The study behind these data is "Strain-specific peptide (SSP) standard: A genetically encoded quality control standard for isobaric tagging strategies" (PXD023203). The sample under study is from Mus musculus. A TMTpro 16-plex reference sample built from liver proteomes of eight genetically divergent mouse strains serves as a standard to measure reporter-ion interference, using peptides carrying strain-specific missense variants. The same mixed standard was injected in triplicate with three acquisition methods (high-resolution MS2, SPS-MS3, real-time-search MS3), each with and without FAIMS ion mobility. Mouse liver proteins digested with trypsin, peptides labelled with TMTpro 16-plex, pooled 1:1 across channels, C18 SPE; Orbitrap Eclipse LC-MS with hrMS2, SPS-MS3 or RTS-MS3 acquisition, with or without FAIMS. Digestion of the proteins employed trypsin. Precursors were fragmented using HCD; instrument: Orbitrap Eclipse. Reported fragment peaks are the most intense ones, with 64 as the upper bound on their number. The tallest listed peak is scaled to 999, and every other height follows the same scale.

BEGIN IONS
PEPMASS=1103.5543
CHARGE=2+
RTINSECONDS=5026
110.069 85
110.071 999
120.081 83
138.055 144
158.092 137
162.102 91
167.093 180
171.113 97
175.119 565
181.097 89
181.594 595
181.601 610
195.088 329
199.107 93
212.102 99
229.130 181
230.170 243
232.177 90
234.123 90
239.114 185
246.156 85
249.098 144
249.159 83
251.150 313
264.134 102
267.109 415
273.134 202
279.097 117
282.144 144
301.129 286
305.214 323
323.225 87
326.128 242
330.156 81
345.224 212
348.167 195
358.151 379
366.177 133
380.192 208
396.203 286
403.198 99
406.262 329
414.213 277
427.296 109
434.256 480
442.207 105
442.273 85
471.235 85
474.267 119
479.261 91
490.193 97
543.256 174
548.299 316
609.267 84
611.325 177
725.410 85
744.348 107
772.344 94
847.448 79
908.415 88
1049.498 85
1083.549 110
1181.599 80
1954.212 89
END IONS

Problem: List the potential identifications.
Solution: [+304.2071]-ENPTTFMGHYLHEVAR (99%)

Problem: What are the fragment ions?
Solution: 110.071 H immonium, 120.081 F immonium, 158.092 y1-17, 175.119 y1, 229.130 y2-17, 246.156 y2, 305.214 whole tag, 326.128 int MGH, 345.224 y3, 348.167 int HEV-18, 358.151 int GHY, 366.177 int HEV, 380.192 int LHE, 406.262 a1, 414.213 int HYL, 434.256 b1, 471.235 int GHYL, 474.267 y4, 479.261 int LHEV, 543.256 int YLHE, 548.299 b2, 611.325 y5, 847.448 b5